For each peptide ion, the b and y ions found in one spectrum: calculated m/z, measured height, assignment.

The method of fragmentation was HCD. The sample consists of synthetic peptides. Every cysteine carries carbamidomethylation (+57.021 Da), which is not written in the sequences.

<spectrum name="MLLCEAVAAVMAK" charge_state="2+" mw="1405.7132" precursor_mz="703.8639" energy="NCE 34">
<x>147.113 218.150 245.132 349.190 358.216 448.259 519.296 590.333 689.401 760.439 889.481 1049.512 1162.596</x>
<RelativeIntensity>47 19 100 38 21 26 14 30 29 40 48 61 44</RelativeIntensity>
<ann>"y1" "y2" "b2" "y3" "b3" "y4" "y5" "y6" "y7" "y8" "y9" "y10" "y11"</ann>
</spectrum>

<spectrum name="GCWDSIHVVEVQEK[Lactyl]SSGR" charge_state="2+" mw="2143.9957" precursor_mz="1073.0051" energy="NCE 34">
<x>175.119 232.140 319.172 406.204 606.321 713.868 735.363 813.926 863.422 962.490 964.479 1091.533 1190.601 1289.670 1426.729 1539.812 1626.845 1741.871</x>
<RelativeIntensity>14 4 6 8 13 14 11 6 17 29 4 50 100 74 77 10 6 7</RelativeIntensity>
<ann>"y1" "y2" "y3" "y4" "y5" "y12 2+" "y6" "y14 2+" "y7" "y8" "y16 2+" "y9" "y10" "y11" "y12" "y13" "y14" "y15"</ann>
</spectrum>

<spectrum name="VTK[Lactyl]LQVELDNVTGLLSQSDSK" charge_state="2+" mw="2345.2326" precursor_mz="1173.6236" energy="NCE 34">
<x>147.113 201.123 234.145 349.172 401.239 436.204 514.324 564.262 642.382 651.294 764.378 870.493 877.463 934.484 1035.532 1134.600 1248.643 1363.670 1476.754 1605.797 1704.865</x>
<RelativeIntensity>14 18 34 15 68 34 27 29 26 100 61 10 15 67 80 24 26 35 17 29 21</RelativeIntensity>
<ann>"y1" "b2" "y2" "y3" "b3" "y4" "b4" "y5" "b5" "y6" "y7" "b7" "y8" "y9" "y10" "y11" "y12" "y13" "y14" "y15" "y16"</ann>
</spectrum>

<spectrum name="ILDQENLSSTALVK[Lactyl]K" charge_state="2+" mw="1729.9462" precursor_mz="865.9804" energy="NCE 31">
<x>147.113 227.175 342.202 347.229 446.297 470.261 559.381 599.304 630.419 631.354 695.383 713.346 731.466 818.498 826.430 905.530 1018.614 1132.657 1172.579 1261.700 1285.663 1389.758 1504.785 1617.869</x>
<RelativeIntensity>23 38 34 100 41 6 22 5 13 1 6 13 16 33 3 97 20 45 2 30 4 4 20 4</RelativeIntensity>
<ann>"y1" "b2" "b3" "y2" "y3" "b4" "y4" "b5" "y5" "y11 2+" "y12 2+" "b6" "y6" "y7" "b7" "y8" "y9" "y10" "b11" "y11" "b12" "y12" "y13" "y14"</ann>
</spectrum>

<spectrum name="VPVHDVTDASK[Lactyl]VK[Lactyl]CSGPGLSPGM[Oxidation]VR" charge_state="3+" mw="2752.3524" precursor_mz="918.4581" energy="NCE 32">
<x>175.119 197.128 274.187 274.645 288.152 331.668 432.217 433.256 465.247 493.758 548.283 575.297 611.309 647.351 660.843 662.329 748.399 760.901 775.413 832.435 840.917 863.426 912.943 929.487 934.463 986.509 1021.495 1054.012 1073.541 1221.611 1233.571 1320.679 1520.796 1824.880</x>
<RelativeIntensity>14 5 6 3 17 2 8 9 32 12 10 100 1 20 3 96 1 13 12 7 1 18 1 67 28 54 21 1 33 26 1 49 16 1</RelativeIntensity>
<ann>"y1" "b2" "y2" "b5 2+" "y5 2+" "y6 2+" "b8 2+" "b4" "y9 2+" "y10 2+" "b5" "y5" "b11 2+" "b6" "b12 2+" "y6" "b7" "b13 2+" "y7" "y8" "b14 2+" "b8" "b16 2+" "y9" "b9" "y10" "b10" "y19 2+" "y11" "b11" "y12" "b12" "b13" "b16"</ann>
</spectrum>

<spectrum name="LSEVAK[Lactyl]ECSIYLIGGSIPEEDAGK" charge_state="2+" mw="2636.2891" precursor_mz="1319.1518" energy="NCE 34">
<x>147.113 201.123 204.134 275.171 330.166 390.198 429.234 500.271 519.241 648.284 700.388 745.336 829.430 858.420 945.452 1002.474 1059.495 1172.579 1182.070 1285.663 1448.727 1648.843</x>
<RelativeIntensity>2 4 3 7 11 8 5 7 11 4 3 100 5 7 2 6 38 15 3 8 11 2</RelativeIntensity>
<ann>"y1" "b2" "y2" "y3" "b3" "y4" "b4" "b5" "y5" "y6" "b6" "y7" "b7" "y8" "y9" "y10" "y11" "y12" "b21 2+" "y13" "y14" "y16"</ann>
</spectrum>

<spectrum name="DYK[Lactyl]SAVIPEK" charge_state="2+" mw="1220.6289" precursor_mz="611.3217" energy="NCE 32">
<x>147.113 276.155 279.098 373.208 425.221 472.277 479.214 486.292 566.246 585.361 637.283 656.398 736.351 743.430 849.435 943.546 946.488</x>
<RelativeIntensity>17 5 9 100 1 7 22 11 4 5 3 13 4 41 1 12 1</RelativeIntensity>
<ann>"y1" "y2" "b2" "y3" "b7 2+" "y8 2+" "b3" "y4" "b4" "y5" "b5" "y6" "b6" "y7" "b7" "y8" "b8"</ann>
</spectrum>

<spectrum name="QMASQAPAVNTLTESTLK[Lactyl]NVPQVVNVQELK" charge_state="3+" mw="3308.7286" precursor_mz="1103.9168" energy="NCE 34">
<x>147.113 260.106 260.197 331.143 389.239 418.175 517.298 546.234 577.332 616.366 617.271 730.409 785.361 829.478 884.429 928.546 998.472 1056.605 1153.658 1212.604 1252.726 1366.769 1566.885 1743.858</x>
<RelativeIntensity>10 11 7 11 5 5 16 3 10 9 15 23 3 18 8 13 4 5 100 4 6 13 4 4</RelativeIntensity>
<ann>"y1" "b2" "y2" "b3" "y3" "b4" "y4" "b5" "y10 2+" "y5" "b6" "y6" "b8" "y7" "b9" "y8" "b10" "y9" "y10" "b12" "y11" "y12" "y13" "b17"</ann>
</spectrum>

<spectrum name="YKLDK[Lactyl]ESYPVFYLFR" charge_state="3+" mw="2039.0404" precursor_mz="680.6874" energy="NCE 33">
<x>175.119 292.166 322.187 373.205 405.250 425.221 435.271 468.737 471.266 520.277 598.335 598.795 648.330 720.393 745.403 844.472 849.435 936.467 941.524 1099.531 1104.588 1191.620 1295.652 1320.662</x>
<RelativeIntensity>13 6 9 5 2 2 15 3 13 4 35 1 1 6 100 31 7 15 84 20 3 3 3 1</RelativeIntensity>
<ann>"y1" "b2" "y2" "y5 2+" "b3" "b6 2+" "y3" "b7 2+" "y7 2+" "b4" "y4" "b9 2+" "b10 2+" "b5" "y5" "y6" "b6" "b7" "y7" "b8" "y8" "y9" "b10" "y10"</ann>
</spectrum>

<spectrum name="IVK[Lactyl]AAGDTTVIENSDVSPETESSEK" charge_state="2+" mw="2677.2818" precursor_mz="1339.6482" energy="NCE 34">
<x>413.276 450.219 484.313 579.262 680.310 906.405 993.437 1650.734</x>
<RelativeIntensity>68 24 13 19 28 100 88 18</RelativeIntensity>
<ann>"b3" "y4" "b4" "y5" "y6" "y8" "y9" "y15"</ann>
</spectrum>

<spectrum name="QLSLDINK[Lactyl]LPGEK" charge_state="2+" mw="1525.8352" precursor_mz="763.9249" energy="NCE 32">
<x>147.113 242.150 329.182 333.177 429.240 430.230 442.266 543.314 557.293 626.351 670.377 743.430 784.420 857.473 970.557 984.536 1085.584 1198.668 1285.700</x>
<RelativeIntensity>5 16 6 13 5 100 1 10 1 1 1 6 1 13 9 1 15 4 15</RelativeIntensity>
<ann>"y1" "b2" "b3" "y3" "y7 2+" "y4" "b4" "y5" "b5" "b11 2+" "b6" "y6" "b7" "y7" "y8" "b8" "y9" "y10" "y11"</ann>
</spectrum>

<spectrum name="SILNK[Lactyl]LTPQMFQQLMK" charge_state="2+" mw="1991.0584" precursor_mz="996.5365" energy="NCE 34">
<x>147.113 201.123 278.153 314.207 391.237 428.250 519.296 575.791 628.366 647.354 741.451 794.423 842.498 925.463 1150.575 1251.622 1364.707 1564.823 1678.865</x>
<RelativeIntensity>8 23 6 12 3 44 11 2 17 9 3 12 2 10 100 45 25 4 3</RelativeIntensity>
<ann>"y1" "b2" "y2" "b3" "y3" "b4" "y4" "y9 2+" "b5" "y5" "b6" "y6" "b7" "y7" "y9" "y10" "y11" "y12" "y13"</ann>
</spectrum>

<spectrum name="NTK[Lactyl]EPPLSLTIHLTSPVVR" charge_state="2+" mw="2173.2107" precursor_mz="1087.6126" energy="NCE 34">
<x>175.119 216.098 416.214 470.309 545.257 557.341 618.377 658.388 766.962 771.472 815.488 852.446 908.531 939.478 1021.615 1122.663 1235.747 1322.779 1435.863 1532.916 1629.969 1759.011</x>
<RelativeIntensity>13 4 37 10 10 10 2 15 12 17 100 1 36 2 14 20 12 19 6 24 86 9</RelativeIntensity>
<ann>"y1" "b2" "b3" "y4" "b4" "y5" "y11 2+" "y6" "y14 2+" "y7" "y15 2+" "b7" "y8" "b8" "y9" "y10" "y11" "y12" "y13" "y14" "y15" "y16"</ann>
</spectrum>

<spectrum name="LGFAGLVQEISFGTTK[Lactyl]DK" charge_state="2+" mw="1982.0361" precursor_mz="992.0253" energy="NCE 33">
<x>147.113 171.113 262.140 318.181 389.218 446.240 462.256 559.324 563.304 658.392 664.351 721.373 786.451 868.441 915.493 955.473 1068.557 1197.600 1325.658 1424.727 1537.811 1594.832 1665.869</x>
<RelativeIntensity>6 10 14 31 13 45 31 22 36 9 23 67 3 42 6 100 46 46 49 53 8 19 4</RelativeIntensity>
<ann>"y1" "b2" "y2" "b3" "b4" "b5" "y3" "b6" "y4" "b7" "y5" "y6" "b8" "y7" "b9" "y8" "y9" "y10" "y11" "y12" "y13" "y14" "y15"</ann>
</spectrum>